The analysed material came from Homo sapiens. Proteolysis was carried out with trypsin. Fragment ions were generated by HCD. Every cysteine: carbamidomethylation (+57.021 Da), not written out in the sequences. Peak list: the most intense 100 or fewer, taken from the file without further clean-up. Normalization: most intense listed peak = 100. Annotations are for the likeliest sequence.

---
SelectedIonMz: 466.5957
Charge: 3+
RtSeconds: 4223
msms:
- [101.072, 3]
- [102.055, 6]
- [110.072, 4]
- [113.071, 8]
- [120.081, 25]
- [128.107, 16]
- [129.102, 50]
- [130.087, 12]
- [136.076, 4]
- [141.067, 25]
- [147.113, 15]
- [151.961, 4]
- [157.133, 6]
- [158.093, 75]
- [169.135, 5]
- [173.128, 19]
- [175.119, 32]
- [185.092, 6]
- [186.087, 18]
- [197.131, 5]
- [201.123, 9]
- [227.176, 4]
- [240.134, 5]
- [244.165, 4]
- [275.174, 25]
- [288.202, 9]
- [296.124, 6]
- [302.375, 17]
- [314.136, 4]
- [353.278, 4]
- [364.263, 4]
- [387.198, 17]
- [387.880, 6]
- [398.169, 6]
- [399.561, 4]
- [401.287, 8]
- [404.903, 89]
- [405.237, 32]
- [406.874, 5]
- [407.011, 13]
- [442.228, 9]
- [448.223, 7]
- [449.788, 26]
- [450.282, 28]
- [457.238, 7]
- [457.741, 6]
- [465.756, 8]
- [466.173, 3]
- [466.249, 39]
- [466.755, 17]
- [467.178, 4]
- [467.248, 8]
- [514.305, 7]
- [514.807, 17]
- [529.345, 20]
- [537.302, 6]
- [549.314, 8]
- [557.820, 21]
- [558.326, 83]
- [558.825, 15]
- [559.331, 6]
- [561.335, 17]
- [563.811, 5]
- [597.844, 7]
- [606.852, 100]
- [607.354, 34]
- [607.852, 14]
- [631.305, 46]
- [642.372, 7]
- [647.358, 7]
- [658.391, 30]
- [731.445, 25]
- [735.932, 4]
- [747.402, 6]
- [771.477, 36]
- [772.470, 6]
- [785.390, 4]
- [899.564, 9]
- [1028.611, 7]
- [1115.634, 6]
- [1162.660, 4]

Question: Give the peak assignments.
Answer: 175.119: y1, 288.202: y2, 401.287: y3, 529.345: y4, 658.391: y5, 771.477: y6, 899.564: y7, 450.282: y7++, 1028.611: y8, 514.807: y8++, 1115.634: y9, 558.326: y9++, 606.852: y10++, 404.903: y10+++, 642.372: y11++, 186.087: b2, 549.314: y9-H2O++, 597.844: y10-H2O++, 158.093: a2, 185.092: internal-PS, 227.176: internal-IL, 296.124: internal-PSE-H2O, 314.136: internal-PSE, 442.228: internal-PSEK, 101.072: Imm-Q, 102.055: Imm-E, 405.237: y10+++ iso1, 558.825: y9++ iso1, 559.331: y9++ iso2, 607.354: y10++ iso1, 607.852: y10++ iso2

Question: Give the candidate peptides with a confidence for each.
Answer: NAPSEKLEQILR (prob. 99%)